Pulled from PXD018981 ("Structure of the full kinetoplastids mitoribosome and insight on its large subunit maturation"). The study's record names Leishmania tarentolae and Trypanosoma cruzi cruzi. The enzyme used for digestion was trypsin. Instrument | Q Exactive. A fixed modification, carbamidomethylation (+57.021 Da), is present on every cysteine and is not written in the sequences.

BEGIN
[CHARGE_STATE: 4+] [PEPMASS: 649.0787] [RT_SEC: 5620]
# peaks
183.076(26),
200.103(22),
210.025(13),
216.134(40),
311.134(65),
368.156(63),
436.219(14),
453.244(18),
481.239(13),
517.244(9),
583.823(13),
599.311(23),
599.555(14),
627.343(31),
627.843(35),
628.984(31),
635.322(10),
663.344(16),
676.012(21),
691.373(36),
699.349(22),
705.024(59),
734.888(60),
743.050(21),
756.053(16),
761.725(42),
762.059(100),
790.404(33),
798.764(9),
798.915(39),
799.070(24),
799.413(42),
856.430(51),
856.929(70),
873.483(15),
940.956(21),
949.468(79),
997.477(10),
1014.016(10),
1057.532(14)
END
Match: (pyro)-QAQGISKWDQSQSHRPLPYVER
Certainty: 99%
Also possible: none found
Chemical formula: C114H173N35O35; Monoisotopic mass: 2592.2833 Da; Precursor error: +0.9 ppm; Matched intensity: 82%; Bond coverage: 14 of 21; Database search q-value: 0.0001
What each peak is:
m/z 183.08: b2
m/z 200.10: internal AQ
m/z 216.13: internal SK
m/z 311.13: b3
m/z 368.16: b4
m/z 453.24: a5
m/z 481.24: b5
m/z 517.24: internal SKWD
m/z 583.82: y9^2+
m/z 627.34: y10^2+
m/z 627.84: y10^2+ isotope
m/z 663.34: y5
m/z 676.01: y16^3+
m/z 691.37: y11^2+
m/z 705.02: y17^3+
m/z 734.89: y12^2+
m/z 761.73: y19^3+
m/z 762.06: y19^3+ isotope
m/z 790.40: y13-NH3^2+
m/z 798.92: y13^2+
m/z 799.41: y13^2+ isotope
m/z 856.43: y14^2+
m/z 856.93: y14^2+ isotope
m/z 873.48: y7
m/z 940.96: y15-NH3^2+
m/z 949.47: y15^2+
m/z 997.48: b9